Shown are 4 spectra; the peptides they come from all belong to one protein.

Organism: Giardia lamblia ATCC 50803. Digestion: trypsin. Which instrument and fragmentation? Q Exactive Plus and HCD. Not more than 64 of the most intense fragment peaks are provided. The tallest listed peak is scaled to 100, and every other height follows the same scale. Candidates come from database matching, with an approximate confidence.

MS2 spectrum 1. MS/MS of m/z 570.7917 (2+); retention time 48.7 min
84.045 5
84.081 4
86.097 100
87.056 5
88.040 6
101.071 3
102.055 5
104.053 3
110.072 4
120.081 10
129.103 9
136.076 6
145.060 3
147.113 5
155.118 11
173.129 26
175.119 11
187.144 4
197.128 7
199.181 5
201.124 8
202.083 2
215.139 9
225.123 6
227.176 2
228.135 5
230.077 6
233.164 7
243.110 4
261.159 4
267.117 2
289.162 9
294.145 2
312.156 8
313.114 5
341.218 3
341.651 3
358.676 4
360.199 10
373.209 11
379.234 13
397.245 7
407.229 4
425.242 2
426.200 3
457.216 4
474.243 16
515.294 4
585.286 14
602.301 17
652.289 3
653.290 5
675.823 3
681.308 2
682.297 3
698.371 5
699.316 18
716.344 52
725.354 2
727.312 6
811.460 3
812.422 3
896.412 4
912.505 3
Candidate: (pyro)-QLSINQNANR
Confidence: 99%
Explained peaks:
ion	m/z
a1	84.045
imm. L/I	86.097
imm. N	87.056
imm. Q	101.071
internal LS-28	173.129
y1	175.119
a2	197.128
internal LS	201.124
b2	225.123
internal IN	228.135
internal NQ	243.110
y2	289.162
b3-18	294.145
b3	312.156
y6(2+)	358.676
y3	360.199
a4	397.245
b4-18	407.229
b4	425.242
y4-17	457.216
y4	474.243
y5	602.301
y6-17	699.316
y6	716.344

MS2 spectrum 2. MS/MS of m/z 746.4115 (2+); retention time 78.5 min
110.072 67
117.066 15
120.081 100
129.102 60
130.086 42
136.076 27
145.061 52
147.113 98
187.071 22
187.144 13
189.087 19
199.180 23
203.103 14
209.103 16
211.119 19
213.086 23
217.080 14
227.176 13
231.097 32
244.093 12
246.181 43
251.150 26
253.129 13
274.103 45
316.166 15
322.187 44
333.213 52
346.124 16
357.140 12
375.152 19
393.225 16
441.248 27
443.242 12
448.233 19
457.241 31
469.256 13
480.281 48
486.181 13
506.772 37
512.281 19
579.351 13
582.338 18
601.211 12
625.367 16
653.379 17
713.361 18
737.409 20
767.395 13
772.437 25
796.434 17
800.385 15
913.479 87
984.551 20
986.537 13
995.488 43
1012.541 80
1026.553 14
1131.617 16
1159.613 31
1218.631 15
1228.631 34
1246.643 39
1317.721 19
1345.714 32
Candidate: ARNELESLVFSVK
Confidence: 99%
Explained peaks:
ion	m/z
imm. F	120.081
y1-18	129.102
y1-17	130.086
y1	147.113
internal ES-28	189.087
b2-17	211.119
internal ES	217.080
internal NE	244.093
y2	246.181
y3	333.213
b8-18(2+)	448.233
b8(2+)	457.241
y4	480.281
b9(2+)	506.772
y5	579.351
b6	713.361
precursor-18(2+)	737.409
b7	800.385
b8	913.479
a9	984.551
b9	1012.541
a10	1131.617
b10	1159.613
b11-18	1228.631
b11	1246.643
a12	1317.721
b12	1345.714

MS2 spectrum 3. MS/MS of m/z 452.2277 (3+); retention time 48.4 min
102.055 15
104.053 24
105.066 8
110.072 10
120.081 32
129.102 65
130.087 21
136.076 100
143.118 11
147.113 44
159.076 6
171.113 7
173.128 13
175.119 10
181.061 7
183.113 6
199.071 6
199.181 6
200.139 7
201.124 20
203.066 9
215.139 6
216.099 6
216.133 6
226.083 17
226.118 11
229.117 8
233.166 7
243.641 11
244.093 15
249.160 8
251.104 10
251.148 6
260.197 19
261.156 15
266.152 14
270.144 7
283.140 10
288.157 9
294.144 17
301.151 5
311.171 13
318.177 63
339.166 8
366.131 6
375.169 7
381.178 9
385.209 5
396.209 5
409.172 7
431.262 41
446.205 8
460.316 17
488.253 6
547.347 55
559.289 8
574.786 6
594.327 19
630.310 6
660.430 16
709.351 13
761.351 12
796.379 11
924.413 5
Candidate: MKDIASDYLGNK
Confidence: 99%
Explained peaks:
ion	m/z
imm. M	104.053
y1-18	129.102
y1-17	130.087
imm. Y	136.076
internal LG-28	143.118
y1	147.113
internal AS	159.076
internal LG	171.113
internal DI-28	201.124
internal SD	203.066
y4(2+)	216.133
internal DI	229.117
y2	261.156
y3-17	301.151
y3	318.177
internal SDY	366.131
b3	375.169
b7(2+)	381.178
y4	431.262
b4	488.253
b5	559.289
y5	594.327
y6	709.351
b7	761.351
y7	796.379
b8	924.413

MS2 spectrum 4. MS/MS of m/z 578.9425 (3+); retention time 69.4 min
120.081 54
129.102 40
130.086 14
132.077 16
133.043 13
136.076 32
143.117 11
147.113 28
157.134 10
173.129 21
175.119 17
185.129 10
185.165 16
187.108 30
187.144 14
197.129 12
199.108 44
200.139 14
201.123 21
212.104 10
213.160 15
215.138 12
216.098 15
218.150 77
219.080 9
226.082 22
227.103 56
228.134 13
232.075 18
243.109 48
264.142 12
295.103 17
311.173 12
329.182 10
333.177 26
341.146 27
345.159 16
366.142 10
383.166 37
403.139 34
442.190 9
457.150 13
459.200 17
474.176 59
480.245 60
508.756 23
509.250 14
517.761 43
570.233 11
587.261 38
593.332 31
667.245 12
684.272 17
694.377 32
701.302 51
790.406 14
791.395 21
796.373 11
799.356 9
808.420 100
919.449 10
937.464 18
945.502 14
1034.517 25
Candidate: NQC(cam)ALNPENTIFDAK
Confidence: 99%
Explained peaks:
ion	m/z
imm. F	120.081
y1-18	129.102
y1-17	130.086
imm. C(cam)	133.043
y1	147.113
internal AL-28	157.134
internal AL	185.129
internal TI-28	187.144
internal TI-18	197.129
internal PE-28	199.108
y2-18	200.139
y2-17	201.123
internal NP	212.104
internal TI	215.138
internal NT	216.098
y2	218.150
b2-17	226.082
internal PE	227.103
internal LN	228.134
internal C(cam)A	232.075
b2	243.109
internal NTI-18	311.173
internal NTI	329.182
y3	333.177
internal NPE	341.146
internal C(cam)AL	345.159
b3	403.139
internal PENT	442.190
b4-17	457.150
internal C(cam)ALN	459.200
b4	474.176
y4	480.245
y9-18(2+)	508.756
y9-17(2+)	509.250
y9(2+)	517.761
b5-17	570.233
b5	587.261
y5	593.332
b6-17	684.272
y6	694.377
b6	701.302
y7-18	790.406
y7-17	791.395
y7	808.420
y8-18	919.449
y8	937.464
y9	1034.517

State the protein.
Cytosolic heat shock protein 70 (GL50803_0088765, A8BCR6, Giardia intestinalis).

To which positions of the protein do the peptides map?
NQCALNPENTIFDAK (57-71), MKDIASDYLGNK (128-139), QLSINQNANR (509-518), ARNELESLVFSVK (547-559).

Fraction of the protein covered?
8% of the sequence (50 out of 664 residues).